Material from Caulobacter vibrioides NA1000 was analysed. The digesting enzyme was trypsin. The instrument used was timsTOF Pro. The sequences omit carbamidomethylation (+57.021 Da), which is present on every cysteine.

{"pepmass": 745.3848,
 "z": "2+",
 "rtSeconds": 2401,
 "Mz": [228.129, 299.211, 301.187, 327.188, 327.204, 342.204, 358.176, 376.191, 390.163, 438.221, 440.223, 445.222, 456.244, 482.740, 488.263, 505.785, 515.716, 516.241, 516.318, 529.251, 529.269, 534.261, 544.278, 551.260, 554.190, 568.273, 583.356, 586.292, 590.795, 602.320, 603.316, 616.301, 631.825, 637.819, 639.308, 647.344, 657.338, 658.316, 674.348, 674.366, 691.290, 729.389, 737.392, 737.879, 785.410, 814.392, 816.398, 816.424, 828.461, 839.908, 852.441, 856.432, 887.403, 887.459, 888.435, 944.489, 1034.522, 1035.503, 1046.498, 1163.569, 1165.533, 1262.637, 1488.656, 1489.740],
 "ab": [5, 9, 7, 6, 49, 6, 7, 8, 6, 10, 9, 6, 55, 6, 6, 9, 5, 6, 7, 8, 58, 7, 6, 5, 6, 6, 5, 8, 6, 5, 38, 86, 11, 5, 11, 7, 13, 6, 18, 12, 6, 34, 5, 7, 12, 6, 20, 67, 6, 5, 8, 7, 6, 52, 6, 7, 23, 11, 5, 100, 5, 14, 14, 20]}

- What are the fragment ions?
  - a3, 299.211
- b3, 327.204
- int. LVE, 342.204
- b4, 456.244
- y5, 529.269
- b5-NH3, 586.292
- b5, 603.316
- y6, 616.301
- y12++, 631.825
- b6, 674.348
- y7, 729.389
- y8, 816.424
- y9, 887.459
- b9-NH3, 944.489
- y10, 1034.522
- y11, 1163.569
- y12, 1262.637

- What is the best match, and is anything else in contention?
  NLVEFASISPEGAR
Confidence: 99%

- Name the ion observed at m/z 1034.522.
  The ion y10 gives the peak at m/z 1034.522; it corresponds to the last 10 residues (FASISPEGAR), charge 1+.

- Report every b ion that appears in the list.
  b3, b4, b5 and b6.

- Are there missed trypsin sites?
  Missed cleavages: none.